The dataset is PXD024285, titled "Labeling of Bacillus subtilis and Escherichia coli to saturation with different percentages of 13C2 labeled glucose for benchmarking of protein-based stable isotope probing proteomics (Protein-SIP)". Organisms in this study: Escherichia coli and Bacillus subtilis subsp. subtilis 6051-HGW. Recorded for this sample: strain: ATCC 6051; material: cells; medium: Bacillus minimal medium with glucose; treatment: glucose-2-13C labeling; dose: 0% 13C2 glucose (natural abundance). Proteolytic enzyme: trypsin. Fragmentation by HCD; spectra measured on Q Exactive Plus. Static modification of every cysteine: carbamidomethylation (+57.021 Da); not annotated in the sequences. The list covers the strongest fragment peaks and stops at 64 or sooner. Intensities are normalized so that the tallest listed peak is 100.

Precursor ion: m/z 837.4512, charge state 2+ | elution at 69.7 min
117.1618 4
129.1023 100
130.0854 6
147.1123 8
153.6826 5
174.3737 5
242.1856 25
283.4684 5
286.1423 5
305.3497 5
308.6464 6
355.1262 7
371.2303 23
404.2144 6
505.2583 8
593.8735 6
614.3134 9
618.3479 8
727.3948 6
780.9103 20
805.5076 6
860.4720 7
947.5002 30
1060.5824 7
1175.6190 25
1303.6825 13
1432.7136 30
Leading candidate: LKEQDLSIELTDAAK, probability 99%
Mods: none
Formula: C72H124N18O27
Monoisotopic mass: 1672.8883 Da
Error: -0.3 ppm
Bonds covered: 11 of 14
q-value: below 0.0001
Protein: Negative regulator of genetic competence ClpC/MecB (clpC, P37571)
Taxon: Bacillus subtilis
Neutral mass: 1672.888 Da
Fragment ions:
117.1618 4 none
129.1023 100 y(1)-H2O
130.0854 6 y(1)-NH3
147.1123 8 y(1)
153.6826 5 none
174.3737 5 none
242.1856 25 b(2)
283.4684 5 none
286.1423 5 none
305.3497 5 none
308.6464 6 none
355.1262 7 none
371.2303 23 b(3)
404.2144 6 y(4)
505.2583 8 y(5)
593.8735 6 none
614.3134 9 b(5)
618.3479 8 y(6)
727.3948 6 b(6)
780.9103 20 y(14)++
805.5076 6 none
860.4720 7 y(8)
947.5002 30 y(9)
1060.5824 7 y(10)
1175.6190 25 y(11)
1303.6825 13 y(12)
1432.7136 30 y(13)